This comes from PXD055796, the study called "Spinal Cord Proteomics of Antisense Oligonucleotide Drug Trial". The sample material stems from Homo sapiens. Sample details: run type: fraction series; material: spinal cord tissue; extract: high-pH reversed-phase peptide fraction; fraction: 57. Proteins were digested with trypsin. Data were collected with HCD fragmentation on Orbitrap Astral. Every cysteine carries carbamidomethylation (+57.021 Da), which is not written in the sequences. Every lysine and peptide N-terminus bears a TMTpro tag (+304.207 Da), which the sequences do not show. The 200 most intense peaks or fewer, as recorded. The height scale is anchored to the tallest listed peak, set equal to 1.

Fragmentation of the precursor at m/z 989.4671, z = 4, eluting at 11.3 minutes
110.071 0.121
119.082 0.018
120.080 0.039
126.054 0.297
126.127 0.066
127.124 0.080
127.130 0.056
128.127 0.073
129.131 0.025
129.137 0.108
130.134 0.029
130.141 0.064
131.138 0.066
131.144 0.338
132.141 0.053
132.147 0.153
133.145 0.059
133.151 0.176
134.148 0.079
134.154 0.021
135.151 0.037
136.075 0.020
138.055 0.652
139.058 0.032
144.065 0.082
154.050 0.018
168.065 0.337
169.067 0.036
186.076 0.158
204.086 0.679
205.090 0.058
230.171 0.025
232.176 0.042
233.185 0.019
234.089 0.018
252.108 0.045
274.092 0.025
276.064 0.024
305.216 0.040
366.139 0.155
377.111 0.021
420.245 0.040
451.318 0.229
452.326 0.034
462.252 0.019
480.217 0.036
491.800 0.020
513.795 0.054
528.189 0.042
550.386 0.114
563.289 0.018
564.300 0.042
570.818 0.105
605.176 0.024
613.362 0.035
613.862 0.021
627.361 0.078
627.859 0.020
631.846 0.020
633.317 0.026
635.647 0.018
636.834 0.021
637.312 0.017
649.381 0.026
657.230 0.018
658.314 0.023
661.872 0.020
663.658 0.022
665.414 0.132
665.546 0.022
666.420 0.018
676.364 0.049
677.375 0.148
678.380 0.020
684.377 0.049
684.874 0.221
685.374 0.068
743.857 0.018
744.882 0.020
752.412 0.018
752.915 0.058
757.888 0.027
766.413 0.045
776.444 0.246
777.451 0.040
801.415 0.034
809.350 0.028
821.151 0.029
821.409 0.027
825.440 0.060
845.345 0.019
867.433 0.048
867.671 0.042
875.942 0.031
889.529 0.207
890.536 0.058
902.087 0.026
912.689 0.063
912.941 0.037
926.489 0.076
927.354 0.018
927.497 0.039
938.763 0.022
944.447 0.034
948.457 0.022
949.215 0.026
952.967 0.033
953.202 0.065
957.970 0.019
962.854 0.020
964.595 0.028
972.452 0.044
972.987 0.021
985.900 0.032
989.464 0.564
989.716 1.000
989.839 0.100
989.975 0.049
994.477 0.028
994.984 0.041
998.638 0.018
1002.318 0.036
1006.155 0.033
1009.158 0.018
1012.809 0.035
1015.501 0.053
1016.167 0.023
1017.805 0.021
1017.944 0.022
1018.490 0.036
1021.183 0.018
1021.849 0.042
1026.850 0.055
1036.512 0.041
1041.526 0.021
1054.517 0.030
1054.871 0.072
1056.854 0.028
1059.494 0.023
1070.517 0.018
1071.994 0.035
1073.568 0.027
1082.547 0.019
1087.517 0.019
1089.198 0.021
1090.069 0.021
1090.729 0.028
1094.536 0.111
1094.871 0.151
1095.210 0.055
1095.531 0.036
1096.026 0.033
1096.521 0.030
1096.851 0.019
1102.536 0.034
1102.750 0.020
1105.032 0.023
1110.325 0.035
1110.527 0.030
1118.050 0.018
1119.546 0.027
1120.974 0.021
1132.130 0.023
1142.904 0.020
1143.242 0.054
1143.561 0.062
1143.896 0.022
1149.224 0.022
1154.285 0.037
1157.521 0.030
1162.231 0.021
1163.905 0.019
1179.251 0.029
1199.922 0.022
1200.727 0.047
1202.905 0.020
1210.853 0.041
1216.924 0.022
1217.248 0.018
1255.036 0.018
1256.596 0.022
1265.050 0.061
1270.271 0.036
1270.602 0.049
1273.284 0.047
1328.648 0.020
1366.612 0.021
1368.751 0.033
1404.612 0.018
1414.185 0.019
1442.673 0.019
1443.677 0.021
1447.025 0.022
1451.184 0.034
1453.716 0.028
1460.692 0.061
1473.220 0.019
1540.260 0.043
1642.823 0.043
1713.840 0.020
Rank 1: DGSIVIHNLDYSDN[Glycan:HexNAc2Hex2Fuc1]GTFTCDVK 90%
Error: -2.3 ppm | Bond coverage: 19 of 21 | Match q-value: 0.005 | Protein match: Myelin protein P0 (MPZ, P25189) | Protein positions: 109-130 | Organism: Homo sapiens | Residues the ladder does not order: G2-S3, N14-G15
Peak assignments:
110.071  imm H
120.080  imm F
126.127  reporter ion
127.124  reporter ion
127.130  reporter ion
128.127  reporter ion
129.131  reporter ion
129.137  reporter ion
130.134  reporter ion
130.141  reporter ion
131.138  reporter ion
131.144  reporter ion
132.141  reporter ion
132.147  reporter ion
133.145  reporter ion
133.151  reporter ion
134.148  reporter ion
134.154  reporter ion
135.151  reporter ion
138.055  ox HexNAc fragment
139.058  ox HexNAc fragment 13C
144.065  ox HexNAc fragment
168.065  ox HexNAc-2H2O
169.067  ox HexNAc-2H2O 13C
186.076  ox HexNAc-H2O
204.086  ox HexNAc
205.090  ox HexNAc 13C
252.108  int(HN)
276.064  int(CD)
305.216  whole tag
366.139  ox HexHexNAc
377.111  int(TCD)
420.245  b1
451.318  y1
480.217  int(HNLD)
513.795  b7++
528.189  ox Hex2HexNAc
550.386  y2
564.300  b3
570.818  b8++
627.361  b9++
627.859  b9++ 13C
649.381  a4
665.414  y3
666.420  y3 13C
676.364  b10-NH3++
677.375  b4
678.380  b4 13C
684.874  b10++
685.374  b10++ 13C
757.888  b11-NH3++
766.413  b11++
776.444  b5
777.451  b5 13C
801.415  b12-NH3++
821.151  Y1++++
821.409  Y1++++ 13C
825.440  y4
867.433  b13++
889.529  b6
890.536  b6 13C
926.489  y5
927.497  y5 13C
944.447  b15-NH3++
952.967  b15++
989.464  parent++++
989.716  parent++++ 13C
989.975  parent++++ 13C2
994.477  b16-H2O++
994.984  b16-NH3++
1026.850  Y0+++
1073.568  y6
1094.536  Y1+++
1094.871  Y1+++ 13C
1095.210  Y1+++ 13C2
1270.271  Y4+++
1270.602  Y4+++ 13C
1368.751  b10
1460.692  y10